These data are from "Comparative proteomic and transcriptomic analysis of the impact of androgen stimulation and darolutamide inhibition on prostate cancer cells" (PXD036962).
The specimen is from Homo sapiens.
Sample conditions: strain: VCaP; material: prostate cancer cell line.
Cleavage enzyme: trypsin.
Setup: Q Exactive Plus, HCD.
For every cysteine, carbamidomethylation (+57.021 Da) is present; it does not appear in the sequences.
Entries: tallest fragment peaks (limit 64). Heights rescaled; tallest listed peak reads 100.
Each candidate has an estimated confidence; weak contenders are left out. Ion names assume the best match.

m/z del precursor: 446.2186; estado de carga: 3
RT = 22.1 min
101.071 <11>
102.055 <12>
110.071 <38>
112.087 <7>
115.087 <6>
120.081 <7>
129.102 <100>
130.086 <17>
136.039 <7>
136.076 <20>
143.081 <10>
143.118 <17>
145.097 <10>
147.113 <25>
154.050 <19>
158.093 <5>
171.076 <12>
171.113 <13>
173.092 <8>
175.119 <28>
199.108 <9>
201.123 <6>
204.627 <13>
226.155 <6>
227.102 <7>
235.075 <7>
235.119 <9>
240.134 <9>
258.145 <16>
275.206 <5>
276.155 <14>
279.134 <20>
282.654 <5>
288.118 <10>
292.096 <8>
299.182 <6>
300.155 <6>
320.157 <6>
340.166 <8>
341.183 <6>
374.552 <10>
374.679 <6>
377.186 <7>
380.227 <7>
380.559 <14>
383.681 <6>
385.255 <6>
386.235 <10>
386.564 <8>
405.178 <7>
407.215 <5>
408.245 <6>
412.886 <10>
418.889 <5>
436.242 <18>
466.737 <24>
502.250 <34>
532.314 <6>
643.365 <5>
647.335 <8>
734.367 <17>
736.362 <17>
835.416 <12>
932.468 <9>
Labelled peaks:
- 147.11: y1 +K
- 275.21: y2 +K
- 532.31: y4 +EQ
- 647.34: y5 +D
- 734.37: y6 +S
- 835.42: y7 +T
- 932.47: y8 +P
- 466.74: y8^2+
- 235.08: b2 +SM[Oxidation]
- 292.10: b3 +G
- 405.18: b4 +L
- 129.10: y1-H2O
- 130.09: y1-NH3
- 385.26: y3-H2O
- 258.15: y4-NH3^2+
- 171.08: b2-CH4SO
- 341.18: b4-CH4SO
- 377.19: a4
- 101.07: immonium Q
- 102.06: immonium E
Proposed sequence: SM[Oxidation]GLPTSDEQKK (near certain)
Mods: oxidation on M2
Molecular formula: C54H93N15O22S
Monoisotopic mass: 1335.6340 Da
Explained intensity: 39%
Bond coverage: 9 of 11
Observed mass: 1335.634 Da